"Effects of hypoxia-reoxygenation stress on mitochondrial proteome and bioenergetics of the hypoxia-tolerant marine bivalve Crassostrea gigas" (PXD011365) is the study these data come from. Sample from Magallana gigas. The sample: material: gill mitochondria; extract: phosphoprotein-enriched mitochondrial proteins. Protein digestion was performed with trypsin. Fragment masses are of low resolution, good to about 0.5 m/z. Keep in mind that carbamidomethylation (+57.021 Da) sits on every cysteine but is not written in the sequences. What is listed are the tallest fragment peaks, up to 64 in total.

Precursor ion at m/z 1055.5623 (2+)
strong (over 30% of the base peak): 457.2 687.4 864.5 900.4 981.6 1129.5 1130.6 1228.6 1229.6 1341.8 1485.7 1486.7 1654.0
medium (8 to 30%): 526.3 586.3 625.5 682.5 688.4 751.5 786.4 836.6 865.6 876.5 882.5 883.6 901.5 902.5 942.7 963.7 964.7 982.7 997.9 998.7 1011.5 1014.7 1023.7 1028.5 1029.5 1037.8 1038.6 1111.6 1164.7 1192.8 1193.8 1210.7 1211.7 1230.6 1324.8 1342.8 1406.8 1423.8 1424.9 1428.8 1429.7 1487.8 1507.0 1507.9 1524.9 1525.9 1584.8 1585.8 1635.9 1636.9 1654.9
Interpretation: ILEGIVGSIVTQNVTEYM[Oxidation]K
Reliability: 99%
Mods: oxidation on M18
Error: +3.5 ppm
Matched intensity: 85%
Cleavages seen: 13 of 18
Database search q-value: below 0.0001
Observed mass: 2109.110 Da
Order not fixed by the main ion series: E3-I5, Y17-K19
Matched peaks: y3 (457.2) | y4 (586.3) | y5 (687.4) | y6 (786.4) | y7 (900.4) | y8 (1028.5) | y9 (1129.5) | y10 (1228.6) | y11 (1341.8) | y12 (1428.8) | y13 (1485.7) | y14 (1584.8) | y17++ (942.7) | b5 (526.3) | b6 (625.5) | b7 (682.5) | b10 (981.6) | b12 (1210.7) | b13 (1324.8) | b14 (1423.8) | b15 (1524.9) | b16 (1654.0) | y8-NH3 (1011.5) | b8-H2O (751.5) | b9-H2O (864.5) | b10-H2O (963.7) | b12-H2O (1192.8) | b14-NH3 (1406.8) | b16-H2O (1635.9) | b9 or y7-H2O (882.5) | y5 isotope (688.4) | b9-H2O isotope (865.6) | y7 isotope (901.5) | b10-H2O isotope (964.7) | b10 isotope (982.7) | y8 isotope (1029.5) | y9 isotope (1130.6) | b12 isotope (1211.7) | y10 isotope (1229.6) | y11 isotope (1342.8) | b14 isotope (1424.9) | y12 isotope (1429.7) | y13 isotope (1486.7) | b15 isotope (1525.9) | y14 isotope (1585.8) | b16 isotope (1654.9)